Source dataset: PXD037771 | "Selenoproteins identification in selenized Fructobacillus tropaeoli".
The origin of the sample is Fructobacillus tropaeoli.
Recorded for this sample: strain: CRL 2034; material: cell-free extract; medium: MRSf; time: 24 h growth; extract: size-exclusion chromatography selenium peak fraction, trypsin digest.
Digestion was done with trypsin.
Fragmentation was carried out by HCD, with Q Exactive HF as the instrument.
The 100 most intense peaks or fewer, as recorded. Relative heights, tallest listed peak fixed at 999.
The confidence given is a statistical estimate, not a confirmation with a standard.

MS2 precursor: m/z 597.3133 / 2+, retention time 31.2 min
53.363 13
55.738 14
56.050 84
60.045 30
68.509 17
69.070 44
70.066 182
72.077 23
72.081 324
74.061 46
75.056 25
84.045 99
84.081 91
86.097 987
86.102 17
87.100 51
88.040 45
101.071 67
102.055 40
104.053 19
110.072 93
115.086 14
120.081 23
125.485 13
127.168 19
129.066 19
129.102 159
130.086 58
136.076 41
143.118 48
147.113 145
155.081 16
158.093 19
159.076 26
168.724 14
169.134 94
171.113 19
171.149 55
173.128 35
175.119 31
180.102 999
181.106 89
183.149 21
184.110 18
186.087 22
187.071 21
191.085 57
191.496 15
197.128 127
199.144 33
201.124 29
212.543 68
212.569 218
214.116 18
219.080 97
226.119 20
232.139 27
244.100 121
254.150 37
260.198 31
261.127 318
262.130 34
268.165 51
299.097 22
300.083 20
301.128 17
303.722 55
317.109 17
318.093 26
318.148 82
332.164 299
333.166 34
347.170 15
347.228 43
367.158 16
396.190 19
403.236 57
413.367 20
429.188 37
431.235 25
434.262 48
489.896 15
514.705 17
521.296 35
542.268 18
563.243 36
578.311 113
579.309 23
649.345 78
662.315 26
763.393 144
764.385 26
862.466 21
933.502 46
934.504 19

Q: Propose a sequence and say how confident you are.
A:
1) IM(ox)AVNAGSSSLK, 0.99

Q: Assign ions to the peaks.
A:
y1	147.113
y2	260.198
y3	347.228
y4	434.262
y5	521.296
y6	578.311
y7	649.345
y8	763.393
y9	862.466
y10	933.502
b2	261.127
b3	332.164
b4	431.235
y1-H2O	129.102
y1-NH3	130.086
b2-CH4SO	197.128
b3-CH4SO	268.165
a4	403.236
M(ox)AV internal	318.148
imm. S	60.045
imm. V	72.081
imm. K-NH3	84.081
imm. L/I	86.097
imm. M	104.053
imm. L/I isotope	87.100
b2 isotope	262.130
b3 isotope	333.166
y6 isotope	579.309
y10 isotope	934.504

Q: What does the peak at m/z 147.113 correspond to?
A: m/z 147.113 is identified as y1, representing the last residue (K), charge 1+.